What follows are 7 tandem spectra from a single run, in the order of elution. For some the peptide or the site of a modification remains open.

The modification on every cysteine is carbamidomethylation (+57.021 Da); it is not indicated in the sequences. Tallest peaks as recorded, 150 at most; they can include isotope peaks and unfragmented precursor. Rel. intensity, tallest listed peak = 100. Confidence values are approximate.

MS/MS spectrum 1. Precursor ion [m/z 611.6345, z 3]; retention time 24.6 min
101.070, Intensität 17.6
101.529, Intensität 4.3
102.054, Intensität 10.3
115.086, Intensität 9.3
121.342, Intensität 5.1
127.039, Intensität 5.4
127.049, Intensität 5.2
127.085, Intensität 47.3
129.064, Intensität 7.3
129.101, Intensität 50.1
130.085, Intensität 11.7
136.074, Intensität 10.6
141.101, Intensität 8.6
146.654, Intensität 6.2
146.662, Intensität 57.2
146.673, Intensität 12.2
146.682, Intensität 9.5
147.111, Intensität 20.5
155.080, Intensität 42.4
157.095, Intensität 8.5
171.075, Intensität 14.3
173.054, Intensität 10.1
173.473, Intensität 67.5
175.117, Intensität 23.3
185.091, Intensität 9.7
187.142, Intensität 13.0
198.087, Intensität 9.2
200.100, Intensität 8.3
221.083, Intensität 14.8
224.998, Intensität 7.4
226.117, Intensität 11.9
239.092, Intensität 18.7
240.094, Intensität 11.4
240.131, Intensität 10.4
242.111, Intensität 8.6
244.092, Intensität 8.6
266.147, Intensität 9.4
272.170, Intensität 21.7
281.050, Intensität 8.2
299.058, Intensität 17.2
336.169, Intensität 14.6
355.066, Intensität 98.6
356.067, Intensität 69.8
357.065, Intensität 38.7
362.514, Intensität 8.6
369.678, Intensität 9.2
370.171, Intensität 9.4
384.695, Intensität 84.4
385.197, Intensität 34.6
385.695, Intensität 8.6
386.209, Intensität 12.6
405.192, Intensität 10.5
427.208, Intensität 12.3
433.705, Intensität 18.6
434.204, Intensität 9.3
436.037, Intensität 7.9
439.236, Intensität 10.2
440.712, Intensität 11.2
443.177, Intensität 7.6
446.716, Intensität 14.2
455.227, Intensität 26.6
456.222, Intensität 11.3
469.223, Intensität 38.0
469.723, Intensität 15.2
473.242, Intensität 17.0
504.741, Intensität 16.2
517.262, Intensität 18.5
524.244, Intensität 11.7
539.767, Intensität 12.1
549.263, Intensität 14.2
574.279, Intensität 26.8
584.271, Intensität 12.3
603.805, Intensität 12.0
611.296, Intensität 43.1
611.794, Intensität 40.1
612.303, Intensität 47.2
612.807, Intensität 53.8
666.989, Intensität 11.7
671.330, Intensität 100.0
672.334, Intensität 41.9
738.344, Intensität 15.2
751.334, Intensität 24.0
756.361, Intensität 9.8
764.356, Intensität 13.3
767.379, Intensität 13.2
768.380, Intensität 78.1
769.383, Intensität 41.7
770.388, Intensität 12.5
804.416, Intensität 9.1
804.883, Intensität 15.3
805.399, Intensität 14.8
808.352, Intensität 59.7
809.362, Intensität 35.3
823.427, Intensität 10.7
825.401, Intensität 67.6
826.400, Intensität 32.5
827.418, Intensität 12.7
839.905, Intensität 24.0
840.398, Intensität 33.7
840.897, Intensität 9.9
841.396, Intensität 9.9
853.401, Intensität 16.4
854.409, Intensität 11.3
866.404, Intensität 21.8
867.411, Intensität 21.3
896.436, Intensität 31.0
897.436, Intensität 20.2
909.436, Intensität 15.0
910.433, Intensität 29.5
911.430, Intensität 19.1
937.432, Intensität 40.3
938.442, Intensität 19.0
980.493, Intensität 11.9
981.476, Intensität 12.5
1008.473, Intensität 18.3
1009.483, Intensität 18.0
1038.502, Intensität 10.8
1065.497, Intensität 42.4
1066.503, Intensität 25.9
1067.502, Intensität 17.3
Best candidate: GPAGRP[Oxidation]GEAGAAGPPGPSGEK
Match confidence: favoured
Other possibilities: n/a
Ion assignments:
- 147.111: y1
- 517.262: y5
- 574.279: y6
- 671.330: y7
- 336.169: y7++
- 768.380: y8
- 384.695: y8++
- 825.401: y9
- 896.436: y10
- 839.905: y19++
- 155.080: b2
- 226.117: b3
- 439.236: b5
- 738.344: b8
- 369.678: b8++
- 405.192: b9++
- 866.404: b10
- 433.705: b10++
- 937.432: b11
- 469.223: b11++
- 1008.473: b12
- 504.741: b12++
- 1065.497: b13
- 129.101: y1-H2O
- 130.085: y1-NH3
- 524.244: b13-H2O++
- 127.085: a2
- 101.070: int AG-CO
- 129.064: int AG
- 157.095: int PS-CO
- 171.075: int P[Oxidation]G
- 185.091: int PS
- 200.100: int AGA
- 242.111: int GPS
- 102.054: E immonium
- 385.197: y8++ isotope
- 385.695: y8++ 2nd isotope
- 434.204: b10++ isotope
- 469.723: b11++ isotope
- 672.334: y7 isotope
- 769.383: y8 isotope
- 770.388: y8 2nd isotope
- 826.400: y9 isotope
- 867.411: b10 isotope
- 897.436: y10 isotope
- 938.442: b11 isotope
- 1009.483: b12 isotope
- 1066.503: b13 isotope
- 1067.502: b13 2nd isotope

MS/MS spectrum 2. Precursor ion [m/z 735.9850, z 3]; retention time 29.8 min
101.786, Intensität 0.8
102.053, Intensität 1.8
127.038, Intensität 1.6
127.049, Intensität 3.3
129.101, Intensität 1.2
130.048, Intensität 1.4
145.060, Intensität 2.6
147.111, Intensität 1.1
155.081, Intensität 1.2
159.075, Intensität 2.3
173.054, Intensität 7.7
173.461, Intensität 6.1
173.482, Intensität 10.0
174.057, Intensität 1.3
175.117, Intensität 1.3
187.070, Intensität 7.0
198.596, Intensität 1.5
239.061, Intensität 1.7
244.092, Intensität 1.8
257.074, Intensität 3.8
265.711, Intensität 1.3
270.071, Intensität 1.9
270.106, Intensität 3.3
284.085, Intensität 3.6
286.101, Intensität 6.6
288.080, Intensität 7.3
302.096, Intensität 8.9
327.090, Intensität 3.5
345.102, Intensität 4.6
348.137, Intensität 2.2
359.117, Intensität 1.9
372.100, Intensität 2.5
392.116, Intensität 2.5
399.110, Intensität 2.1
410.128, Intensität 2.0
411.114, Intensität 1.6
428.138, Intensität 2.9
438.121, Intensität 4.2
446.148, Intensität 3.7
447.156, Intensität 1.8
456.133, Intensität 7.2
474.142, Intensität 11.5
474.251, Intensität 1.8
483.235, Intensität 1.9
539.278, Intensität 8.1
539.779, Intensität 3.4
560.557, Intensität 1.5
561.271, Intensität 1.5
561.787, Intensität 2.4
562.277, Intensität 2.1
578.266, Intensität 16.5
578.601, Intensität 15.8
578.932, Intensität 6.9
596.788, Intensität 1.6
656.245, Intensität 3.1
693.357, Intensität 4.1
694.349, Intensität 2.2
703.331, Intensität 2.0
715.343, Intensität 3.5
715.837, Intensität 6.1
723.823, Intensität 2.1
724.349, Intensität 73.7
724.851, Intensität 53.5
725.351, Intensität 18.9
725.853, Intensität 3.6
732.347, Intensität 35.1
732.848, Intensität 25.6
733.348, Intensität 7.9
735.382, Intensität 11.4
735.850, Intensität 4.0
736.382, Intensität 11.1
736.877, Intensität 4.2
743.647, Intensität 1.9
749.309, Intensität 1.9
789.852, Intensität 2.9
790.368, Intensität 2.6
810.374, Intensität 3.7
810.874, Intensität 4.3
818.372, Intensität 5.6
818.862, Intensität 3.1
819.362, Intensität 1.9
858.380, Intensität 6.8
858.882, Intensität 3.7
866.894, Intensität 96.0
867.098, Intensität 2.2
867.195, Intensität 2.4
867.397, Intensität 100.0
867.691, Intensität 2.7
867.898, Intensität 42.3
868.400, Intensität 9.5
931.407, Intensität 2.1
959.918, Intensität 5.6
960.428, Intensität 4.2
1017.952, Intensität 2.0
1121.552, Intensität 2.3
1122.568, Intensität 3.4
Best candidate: GDDGEPGDP[Oxidation]GTDNNRP[Oxidation]GPPGPR
Match confidence: outside chance
Other possibilities: GDDGEPGDP[Oxidation]GTDNNRPGPP[Oxidation]GPR [outside chance]
Ion assignments, taking the likeliest candidate:
- 175.117: y1
- 693.357: y7
- 539.278: y10++
- 596.788: y11++
- 732.347: y14++
- 789.852: y15++
- 818.372: y16++
- 866.894: y17++
- 931.407: y18++
- 959.918: y19++
- 173.054: b2
- 288.080: b3
- 345.102: b4
- 474.142: b5
- 723.823: y14-NH3++
- 858.380: y17-NH3++
- 270.071: b3-H2O
- 327.090: b4-H2O
- 456.133: b5-H2O
- 145.060: a2
- 446.148: a5
- 155.081: int PG
- 159.075: int GT
- 187.070: int GE
- 270.106: int PGD
- 284.085: int DGE-H2O
- 286.101: int GDP[Oxidation]
- 302.096: int DGE
- 102.053: E immonium
- 174.057: b2 isotope
- 539.779: y10++ isotope
- 732.848: y14++ isotope
- 733.348: y14++ 2nd isotope
- 858.882: y17-NH3++ isotope
- 867.397: y17++ isotope
- 867.898: y17++ 2nd isotope
- 868.400: y17++ 3rd isotope
- 960.428: y19++ isotope

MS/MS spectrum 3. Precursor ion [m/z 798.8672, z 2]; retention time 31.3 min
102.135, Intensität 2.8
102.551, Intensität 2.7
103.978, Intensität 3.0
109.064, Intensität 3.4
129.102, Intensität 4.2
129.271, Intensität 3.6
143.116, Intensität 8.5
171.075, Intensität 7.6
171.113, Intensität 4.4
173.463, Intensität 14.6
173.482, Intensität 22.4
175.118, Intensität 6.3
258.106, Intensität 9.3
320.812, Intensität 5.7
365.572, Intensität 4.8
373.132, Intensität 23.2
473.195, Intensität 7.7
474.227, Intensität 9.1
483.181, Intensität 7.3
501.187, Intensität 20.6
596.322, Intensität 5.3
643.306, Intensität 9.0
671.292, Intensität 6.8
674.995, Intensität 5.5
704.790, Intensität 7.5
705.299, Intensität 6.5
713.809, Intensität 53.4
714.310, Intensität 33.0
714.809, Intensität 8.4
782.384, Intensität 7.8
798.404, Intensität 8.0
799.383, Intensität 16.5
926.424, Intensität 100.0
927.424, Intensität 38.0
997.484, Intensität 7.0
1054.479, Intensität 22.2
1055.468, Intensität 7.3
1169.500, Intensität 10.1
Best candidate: GLP[Oxidation]GSDGAPGP[Oxidation]GGAP[Oxidation]GER
Match confidence: outside chance
Other possibilities: GLP[Oxidation]GSDGAP[Oxidation]GPGGAP[Oxidation]GER [outside chance]
Ion assignments, taking the likeliest candidate:
- 175.118: y1
- 474.227: y4
- 926.424: y10
- 1054.479: y12
- 1169.500: y13
- 713.809: y16++
- 171.113: b2
- 671.292: b8
- 704.790: y16-H2O++
- 143.116: a2
- 171.075: int P[Oxidation]G
- 258.106: int P[Oxidation]GS
- 373.132: int P[Oxidation]GSD
- 501.187: int P[Oxidation]GSDGA
- 714.310: y16++ isotope
- 714.809: y16++ 2nd isotope
- 927.424: y10 isotope

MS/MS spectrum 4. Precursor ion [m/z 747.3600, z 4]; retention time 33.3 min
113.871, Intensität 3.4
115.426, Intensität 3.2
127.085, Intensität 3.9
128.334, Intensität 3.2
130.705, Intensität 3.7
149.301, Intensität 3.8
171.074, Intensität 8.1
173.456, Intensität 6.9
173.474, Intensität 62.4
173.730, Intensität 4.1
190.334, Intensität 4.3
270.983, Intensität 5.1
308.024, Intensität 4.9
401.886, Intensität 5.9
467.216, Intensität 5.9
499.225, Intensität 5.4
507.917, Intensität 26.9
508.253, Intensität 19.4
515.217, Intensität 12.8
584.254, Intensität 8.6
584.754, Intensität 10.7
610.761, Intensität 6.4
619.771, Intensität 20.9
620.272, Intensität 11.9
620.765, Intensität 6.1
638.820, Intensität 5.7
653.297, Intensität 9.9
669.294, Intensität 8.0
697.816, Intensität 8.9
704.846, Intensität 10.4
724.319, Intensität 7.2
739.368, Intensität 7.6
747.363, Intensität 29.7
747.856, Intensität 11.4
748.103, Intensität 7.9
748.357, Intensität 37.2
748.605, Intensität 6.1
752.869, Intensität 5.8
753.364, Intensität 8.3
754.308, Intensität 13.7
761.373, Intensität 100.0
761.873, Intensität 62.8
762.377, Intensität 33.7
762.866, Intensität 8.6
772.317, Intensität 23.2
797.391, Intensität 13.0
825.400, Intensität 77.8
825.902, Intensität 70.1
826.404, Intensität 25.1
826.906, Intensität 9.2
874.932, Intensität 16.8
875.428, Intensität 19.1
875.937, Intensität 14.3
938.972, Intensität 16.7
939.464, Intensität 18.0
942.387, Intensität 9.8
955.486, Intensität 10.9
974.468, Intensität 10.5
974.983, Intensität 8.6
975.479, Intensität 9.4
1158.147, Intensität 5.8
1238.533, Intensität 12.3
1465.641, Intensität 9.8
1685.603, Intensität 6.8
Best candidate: GDRGEP[Oxidation]GSP[Oxidation]GPAGAVGAP[Oxidation]GPNGPSGAVGRP[Oxidation]GNR
Match confidence: outside chance
Other possibilities: n/a
Ion assignments:
- 704.846: y15++
- 761.373: y16++
- 507.917: y16+++
- 825.400: y18++
- 874.932: y19++
- 938.972: y21++
- 974.468: y22++
- 515.217: b5
- 772.317: b8
- 942.387: b10
- 584.254: b13++
- 1238.533: b14
- 619.771: b14++
- 669.294: b15++
- 697.816: b16++
- 1465.641: b17
- 752.869: y16-NH3++
- 754.308: b8-H2O
- 610.761: b14-H2O++
- 724.319: b17-H2O++
- 171.074: int P[Oxidation]G
- 508.253: y16+++ isotope
- 584.754: b13++ isotope
- 620.272: b14++ isotope
- 753.364: y16-NH3++ isotope
- 761.873: y16++ isotope
- 762.377: y16++ 2nd isotope
- 825.902: y18++ isotope
- 826.404: y18++ 2nd isotope
- 826.906: y18++ 3rd isotope
- 875.428: y19++ isotope
- 875.937: y19++ 2nd isotope

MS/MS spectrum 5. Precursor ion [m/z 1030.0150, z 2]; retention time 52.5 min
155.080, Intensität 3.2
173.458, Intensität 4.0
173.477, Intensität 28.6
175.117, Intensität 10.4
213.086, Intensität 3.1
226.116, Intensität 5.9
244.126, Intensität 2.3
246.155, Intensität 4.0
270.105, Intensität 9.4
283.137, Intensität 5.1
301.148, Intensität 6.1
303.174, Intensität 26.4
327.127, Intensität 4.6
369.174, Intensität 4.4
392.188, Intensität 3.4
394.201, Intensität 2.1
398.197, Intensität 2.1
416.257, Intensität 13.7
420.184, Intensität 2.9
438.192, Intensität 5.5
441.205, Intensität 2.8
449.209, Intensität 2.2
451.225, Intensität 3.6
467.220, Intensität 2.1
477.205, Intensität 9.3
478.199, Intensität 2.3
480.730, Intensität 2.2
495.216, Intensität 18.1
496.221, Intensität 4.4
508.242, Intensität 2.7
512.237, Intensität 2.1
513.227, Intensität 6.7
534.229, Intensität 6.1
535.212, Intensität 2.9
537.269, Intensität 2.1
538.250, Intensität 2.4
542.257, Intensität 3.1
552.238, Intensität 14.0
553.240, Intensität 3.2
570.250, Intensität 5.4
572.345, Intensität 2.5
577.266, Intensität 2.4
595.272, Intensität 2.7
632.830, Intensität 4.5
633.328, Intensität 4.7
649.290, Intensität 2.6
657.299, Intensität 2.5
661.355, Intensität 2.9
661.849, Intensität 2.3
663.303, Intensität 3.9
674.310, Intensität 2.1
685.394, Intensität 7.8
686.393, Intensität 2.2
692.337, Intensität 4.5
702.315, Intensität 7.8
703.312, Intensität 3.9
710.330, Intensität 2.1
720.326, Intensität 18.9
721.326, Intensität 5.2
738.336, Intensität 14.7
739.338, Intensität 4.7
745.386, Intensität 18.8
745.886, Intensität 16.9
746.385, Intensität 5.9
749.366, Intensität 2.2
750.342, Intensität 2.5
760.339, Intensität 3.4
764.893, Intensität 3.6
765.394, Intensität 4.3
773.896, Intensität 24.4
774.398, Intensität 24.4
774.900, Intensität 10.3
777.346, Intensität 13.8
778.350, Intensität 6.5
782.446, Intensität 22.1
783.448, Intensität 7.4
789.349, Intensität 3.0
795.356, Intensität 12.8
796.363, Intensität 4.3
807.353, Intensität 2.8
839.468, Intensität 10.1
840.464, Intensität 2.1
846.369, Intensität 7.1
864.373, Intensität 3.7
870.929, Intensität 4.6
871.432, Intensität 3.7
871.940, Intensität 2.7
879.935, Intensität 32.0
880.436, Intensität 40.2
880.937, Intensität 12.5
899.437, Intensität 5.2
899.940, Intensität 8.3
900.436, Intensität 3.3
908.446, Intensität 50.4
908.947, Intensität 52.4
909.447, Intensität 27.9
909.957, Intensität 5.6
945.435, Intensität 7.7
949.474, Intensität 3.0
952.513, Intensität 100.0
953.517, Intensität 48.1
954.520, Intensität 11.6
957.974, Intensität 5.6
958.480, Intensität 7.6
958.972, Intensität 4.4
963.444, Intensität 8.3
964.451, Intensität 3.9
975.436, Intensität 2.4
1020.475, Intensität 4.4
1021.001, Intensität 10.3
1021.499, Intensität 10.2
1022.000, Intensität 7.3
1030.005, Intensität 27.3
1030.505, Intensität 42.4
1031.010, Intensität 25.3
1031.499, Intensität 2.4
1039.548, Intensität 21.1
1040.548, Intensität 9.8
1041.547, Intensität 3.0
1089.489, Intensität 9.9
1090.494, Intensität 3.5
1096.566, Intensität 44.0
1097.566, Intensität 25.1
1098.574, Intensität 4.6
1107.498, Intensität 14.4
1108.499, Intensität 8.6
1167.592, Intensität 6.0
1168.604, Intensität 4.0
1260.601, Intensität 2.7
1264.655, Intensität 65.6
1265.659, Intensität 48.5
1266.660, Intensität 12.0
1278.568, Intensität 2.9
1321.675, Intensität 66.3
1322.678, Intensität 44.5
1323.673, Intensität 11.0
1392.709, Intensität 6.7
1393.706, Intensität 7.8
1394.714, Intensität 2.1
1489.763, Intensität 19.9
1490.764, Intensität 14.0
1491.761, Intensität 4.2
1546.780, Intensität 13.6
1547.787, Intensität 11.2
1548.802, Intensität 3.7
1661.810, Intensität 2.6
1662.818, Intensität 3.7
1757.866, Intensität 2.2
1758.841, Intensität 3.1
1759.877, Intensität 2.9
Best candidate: GSVGPDGPAGPAGSP[Oxidation]GPP[Oxidation]GVIGAR
Match confidence: probable
Other possibilities: n/a
Mods: oxidation on P15 and oxidation on P18; Mass error: +1.2 ppm; Order not shown by the fragments: G1-S2, G19-V20
Ion assignments:
- 175.117: y1
- 246.155: y2
- 303.174: y3
- 416.257: y4
- 572.345: y6
- 685.394: y7
- 782.446: y8
- 839.468: y9
- 952.513: y10
- 1039.548: y11
- 1096.566: y12
- 1167.592: y13
- 1264.655: y14
- 632.830: y14++
- 1321.675: y15
- 1392.709: y16
- 1489.763: y17
- 745.386: y17++
- 1546.780: y18
- 773.896: y18++
- 1661.810: y19
- 879.935: y20++
- 908.446: y21++
- 957.974: y22++
- 244.126: b3
- 301.148: b4
- 398.197: b5
- 513.227: b6
- 570.250: b7
- 738.336: b9
- 795.356: b10
- 963.444: b12
- 1020.475: b13
- 1107.498: b14
- 764.893: y18-H2O++
- 870.929: y20-H2O++
- 899.437: y21-H2O++
- 899.940: y21-NH3++
- 949.474: y22-NH3++
- 226.116: b3-H2O
- 283.137: b4-H2O
- 495.216: b6-H2O
- 552.238: b7-H2O
- 649.290: b8-H2O
- 720.326: b9-H2O
- 777.346: b10-H2O
- 945.435: b12-H2O
- 1089.489: b14-H2O
- 1021.001: prec-H2O++
- 1030.005: prec++
- 155.080: int GP
- 213.086: int PD
- 270.105: int GPD
- 327.127: int GPDG
- 369.174: int VGPD
- 438.192: int PDGPA
- 451.225: int PAGPAG
- 496.221: b6-H2O isotope
- 553.240: b7-H2O isotope
- 633.328: y14++ isotope
- 686.393: y7 isotope
- 721.326: b9-H2O isotope
- 739.338: b9 isotope
- 745.886: y17++ isotope
- 746.385: y17++ 2nd isotope
- 765.394: y18-H2O++ isotope
- 774.398: y18++ isotope
- 774.900: y18++ 2nd isotope
- 778.350: b10-H2O isotope
- 783.448: y8 isotope
- 796.363: b10 isotope
- 871.432: y20-H2O++ isotope
- 871.940: y20-H2O++ 2nd isotope
- 880.436: y20++ isotope
- 880.937: y20++ 2nd isotope
- 900.436: y21-NH3++ isotope
- 908.947: y21++ isotope
- 909.447: y21++ 2nd isotope
- 909.957: y21++ 3rd isotope
- 953.517: y10 isotope
- 954.520: y10 2nd isotope
- 958.480: y22++ isotope
- 964.451: b12 isotope
- 1021.499: prec-H2O++ isotope
- 1022.000: prec-H2O++ 2nd isotope
- 1030.505: prec++ isotope
- 1031.010: prec++ 2nd isotope
- 1040.548: y11 isotope
- 1041.547: y11 2nd isotope
- 1090.494: b14-H2O isotope
- 1097.566: y12 isotope
- 1098.574: y12 2nd isotope
- 1108.499: b14 isotope
- 1168.604: y13 isotope
- 1265.659: y14 isotope
- 1266.660: y14 2nd isotope
- 1322.678: y15 isotope
- 1323.673: y15 2nd isotope
- 1393.706: y16 isotope
- 1394.714: y16 2nd isotope
- 1490.764: y17 isotope
- 1491.761: y17 2nd isotope
- 1547.787: y18 isotope
- 1548.802: y18 2nd isotope
- 1662.818: y19 isotope

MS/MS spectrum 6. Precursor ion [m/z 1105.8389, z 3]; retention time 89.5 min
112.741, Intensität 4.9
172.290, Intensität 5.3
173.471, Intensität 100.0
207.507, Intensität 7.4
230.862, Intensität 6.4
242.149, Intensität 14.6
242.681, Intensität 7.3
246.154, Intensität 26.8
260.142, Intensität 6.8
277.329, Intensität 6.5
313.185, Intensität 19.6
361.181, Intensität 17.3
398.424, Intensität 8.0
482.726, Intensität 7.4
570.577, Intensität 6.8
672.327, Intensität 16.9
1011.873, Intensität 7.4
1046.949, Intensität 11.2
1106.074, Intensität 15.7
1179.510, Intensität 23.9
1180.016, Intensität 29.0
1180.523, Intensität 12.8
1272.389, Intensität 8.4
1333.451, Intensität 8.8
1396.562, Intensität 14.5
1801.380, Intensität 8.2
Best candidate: ALGALVDSCAPGLCPDWDSWDQTKPVDN[Deamidated]AR
Match confidence: uncertain
Other possibilities: n/a
Ion assignments:
- 246.154: y2
- 361.181: y3
- 672.327: y6
- 1179.510: y20++
- 242.149: b3
- 313.185: b4
- 1180.016: y20++ isotope
- 1180.523: y20++ 2nd isotope

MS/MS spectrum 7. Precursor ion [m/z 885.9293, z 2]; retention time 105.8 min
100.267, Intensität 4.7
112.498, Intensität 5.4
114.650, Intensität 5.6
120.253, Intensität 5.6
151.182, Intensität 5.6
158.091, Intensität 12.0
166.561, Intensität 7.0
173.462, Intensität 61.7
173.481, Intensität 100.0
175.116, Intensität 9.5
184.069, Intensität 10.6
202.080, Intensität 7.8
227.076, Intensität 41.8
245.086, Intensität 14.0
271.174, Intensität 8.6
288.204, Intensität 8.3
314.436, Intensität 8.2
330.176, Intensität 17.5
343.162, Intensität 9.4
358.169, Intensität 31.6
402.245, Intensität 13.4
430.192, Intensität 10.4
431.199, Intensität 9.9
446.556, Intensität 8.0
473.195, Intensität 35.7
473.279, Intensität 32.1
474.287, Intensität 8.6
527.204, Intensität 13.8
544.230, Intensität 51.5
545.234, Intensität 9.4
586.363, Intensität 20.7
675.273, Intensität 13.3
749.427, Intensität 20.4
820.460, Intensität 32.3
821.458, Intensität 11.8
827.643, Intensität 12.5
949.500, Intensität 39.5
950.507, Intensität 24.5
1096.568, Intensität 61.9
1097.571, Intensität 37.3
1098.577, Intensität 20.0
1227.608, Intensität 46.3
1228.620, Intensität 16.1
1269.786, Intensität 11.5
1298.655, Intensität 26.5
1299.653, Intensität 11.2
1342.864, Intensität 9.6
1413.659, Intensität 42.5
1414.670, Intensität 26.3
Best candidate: [Carbamyl]-SNIDAMFEAYIANLR
Match confidence: probable
Other possibilities: n/a
Mods: carbamylation on the N-terminus; Mass error: +1.9 ppm; Order not shown by the fragments: S1-N2
Ion assignments:
- 175.116: y1
- 288.204: y2
- 402.245: y3
- 473.279: y4
- 586.363: y5
- 749.427: y6
- 820.460: y7
- 949.500: y8
- 1096.568: y9
- 1227.608: y10
- 1298.655: y11
- 1413.659: y12
- 245.086: b2
- 358.169: b3
- 473.195: b4
- 544.230: b5
- 675.273: b6
- 158.091: y1-NH3
- 271.174: y2-NH3
- 227.076: b2-H2O
- 527.204: b5-NH3
- 330.176: a3
- 474.287: y4 isotope
- 545.234: b5 isotope
- 821.458: y7 isotope
- 950.507: y8 isotope
- 1097.571: y9 isotope
- 1098.577: y9 2nd isotope
- 1228.620: y10 isotope
- 1299.653: y11 isotope
- 1414.670: y12 isotope

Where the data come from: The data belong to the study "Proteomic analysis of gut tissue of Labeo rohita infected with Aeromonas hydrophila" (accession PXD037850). Source organism: Labeo rohita. The sample: material: intestine tissue; treatment: vehicle (PBS injection); time: 48 hours post infection. The protease used was trypsin. MS/MS on Orbitrap Fusion, fragmentation by HCD.